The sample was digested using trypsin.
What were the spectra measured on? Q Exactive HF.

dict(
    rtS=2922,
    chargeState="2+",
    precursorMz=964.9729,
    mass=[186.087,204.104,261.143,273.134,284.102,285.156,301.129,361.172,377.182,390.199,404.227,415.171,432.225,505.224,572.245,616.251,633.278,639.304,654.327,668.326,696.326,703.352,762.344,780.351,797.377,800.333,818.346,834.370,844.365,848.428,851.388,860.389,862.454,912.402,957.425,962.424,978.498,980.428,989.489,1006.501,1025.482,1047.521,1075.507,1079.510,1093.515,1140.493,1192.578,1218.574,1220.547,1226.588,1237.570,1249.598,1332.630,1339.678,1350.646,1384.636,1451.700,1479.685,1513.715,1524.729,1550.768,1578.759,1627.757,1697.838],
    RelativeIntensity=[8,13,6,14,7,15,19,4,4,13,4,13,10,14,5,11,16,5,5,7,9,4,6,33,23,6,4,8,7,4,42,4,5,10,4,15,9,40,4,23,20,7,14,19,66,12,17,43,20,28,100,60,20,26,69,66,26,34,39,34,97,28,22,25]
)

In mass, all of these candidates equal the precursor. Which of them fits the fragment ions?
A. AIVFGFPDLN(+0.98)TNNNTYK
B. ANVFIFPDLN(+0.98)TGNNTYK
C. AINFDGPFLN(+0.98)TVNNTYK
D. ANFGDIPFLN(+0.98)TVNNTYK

Option B, ANVFIFPDLN(+0.98)TGNNTYK.

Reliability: confident
Fragment assignments: 186.087 [b(2)]; 285.156 [b(3)]; 404.227 [a(4)]; 432.225 [b(4)]; 639.304 [y(5)]; 696.326 [y(6)]; 780.351 [y(7)-17]; 797.377 [y(7)]; 912.402 [y(8)]; 1025.482 [y(9)]; 1220.547 [y(11)-17]; 1237.570 [y(11)]; 1384.636 [y(12)]; 1479.685 [y(13)-18]; 1627.757 [y(14)-17]